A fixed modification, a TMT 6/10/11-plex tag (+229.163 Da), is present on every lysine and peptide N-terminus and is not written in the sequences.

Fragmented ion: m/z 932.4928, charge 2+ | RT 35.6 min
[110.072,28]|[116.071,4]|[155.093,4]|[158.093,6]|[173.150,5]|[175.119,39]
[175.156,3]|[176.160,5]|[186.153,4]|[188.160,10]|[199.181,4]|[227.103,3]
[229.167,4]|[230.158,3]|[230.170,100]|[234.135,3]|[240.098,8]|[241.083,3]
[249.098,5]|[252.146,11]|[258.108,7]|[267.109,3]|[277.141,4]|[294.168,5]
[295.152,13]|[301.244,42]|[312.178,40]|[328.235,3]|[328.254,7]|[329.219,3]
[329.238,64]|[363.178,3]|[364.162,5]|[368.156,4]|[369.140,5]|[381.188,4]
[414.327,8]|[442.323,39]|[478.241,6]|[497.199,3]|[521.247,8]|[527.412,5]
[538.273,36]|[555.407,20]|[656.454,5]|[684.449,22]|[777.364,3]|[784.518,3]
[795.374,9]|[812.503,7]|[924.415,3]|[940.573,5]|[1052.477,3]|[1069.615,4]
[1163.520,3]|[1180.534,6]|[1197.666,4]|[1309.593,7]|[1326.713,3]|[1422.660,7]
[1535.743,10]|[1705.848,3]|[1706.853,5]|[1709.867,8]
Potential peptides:
1. VLLEQQEQEPQ(+0.98)HR - confident
Modified residues: deamidation on Q11
Molecular formula: C77[13C]4H131N22[15N]O27
Theoretical neutral mass: 1862.9689 Da
Mass error: +1.1 ppm
Share of listed intensity explained: 81%
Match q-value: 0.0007
Observed mass: 1862.971 Da
Order not fixed by the main ion series: P10-Q11
Peak identities: 175.12 y1 | 312.18 y2 | 538.27 y4 | 795.37 y6 | 924.42 y7 | 1052.48 y8 | 1180.53 y9 | 1422.66 y11 | 1535.74 y12 | 329.24 b1 | 442.32 b2 | 555.41 b3 | 684.45 b4 | 812.50 b5 | 940.57 b6 | 1069.62 b7 | 1197.67 b8 | 1326.71 b9 | 158.09 y1-NH3 | 294.17 y2-H2O | 295.15 y2-NH3 | 521.25 y4-NH3 | 777.36 y6-H2O | 301.24 a1 | 414.33 a2 | 527.41 a3 | 656.45 a4 | 784.52 a5 | 227.10 internal EP | 240.10 internal EQ-H2O | 258.11 internal EQ | 267.11 internal Q(+0.98)H | 364.16 internal PQ(+0.98)H | 110.07 imm(H) | 230.17 cleaved tag

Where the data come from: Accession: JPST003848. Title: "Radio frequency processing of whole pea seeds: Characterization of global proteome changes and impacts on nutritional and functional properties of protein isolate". Origin (species): Lathyrus oleraceus subsp. oleraceus. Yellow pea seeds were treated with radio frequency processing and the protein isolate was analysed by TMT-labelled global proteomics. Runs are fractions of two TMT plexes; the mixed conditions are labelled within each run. Proteolytic enzyme: trypsin. For these measurements the instrument was Q Exactive and fragmentation was done by HCD.